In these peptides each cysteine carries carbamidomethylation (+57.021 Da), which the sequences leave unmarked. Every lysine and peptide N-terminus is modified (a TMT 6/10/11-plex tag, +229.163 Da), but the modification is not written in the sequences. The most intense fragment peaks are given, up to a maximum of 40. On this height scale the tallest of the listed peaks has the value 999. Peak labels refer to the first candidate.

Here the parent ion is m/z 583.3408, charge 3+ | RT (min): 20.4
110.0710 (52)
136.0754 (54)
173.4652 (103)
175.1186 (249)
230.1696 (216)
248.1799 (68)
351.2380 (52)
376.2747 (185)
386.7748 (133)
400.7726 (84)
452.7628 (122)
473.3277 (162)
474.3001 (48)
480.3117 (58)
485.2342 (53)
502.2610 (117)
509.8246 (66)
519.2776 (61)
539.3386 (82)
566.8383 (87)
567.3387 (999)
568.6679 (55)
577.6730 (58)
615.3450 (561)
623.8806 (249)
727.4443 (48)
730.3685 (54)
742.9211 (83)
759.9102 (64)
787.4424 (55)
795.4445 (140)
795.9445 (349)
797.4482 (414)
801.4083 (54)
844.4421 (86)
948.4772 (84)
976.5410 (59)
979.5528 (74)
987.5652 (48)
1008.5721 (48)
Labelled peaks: 175.1186 (y1); 502.2610 (y4); 615.3450 (y5); 730.3685 (y6); 801.4083 (y7); 948.4772 (y8); 351.2380 (b3^2); 400.7726 (b4^2); 509.8246 (b6^2); 567.3387 (b7^2); 623.8806 (b8^2); 485.2342 (y4-NH3); 230.1696 (tag ion)
First choice: KGGVFADLPTER
P(correct): 99%
Formula: C73[13C]8H132N18[15N]2O22 | Theoretical neutral mass: 1747.0034 Da | Explained intensity: 50% | Cleavages seen: 7 of 11 | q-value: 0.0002 | From protein: Rhomboid family membrane protein (CTHT_0066470, G0SGI7) | Protein's organism: Chaetomium thermophilum

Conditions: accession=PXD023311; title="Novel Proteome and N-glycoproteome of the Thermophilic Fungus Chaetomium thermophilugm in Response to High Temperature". The sample was obtained from Thermochaetoides thermophila. Conditions of this sample: strain: CGMCC 3.17990; material: mycelium; medium: CCM medium; time: 3 days growth; temperature: 30, 50 and 55 °C mixed in one TMT set; fraction: 10. Digested with trypsin. Fragment spectra were generated by HCD and measured on Q Exactive Plus.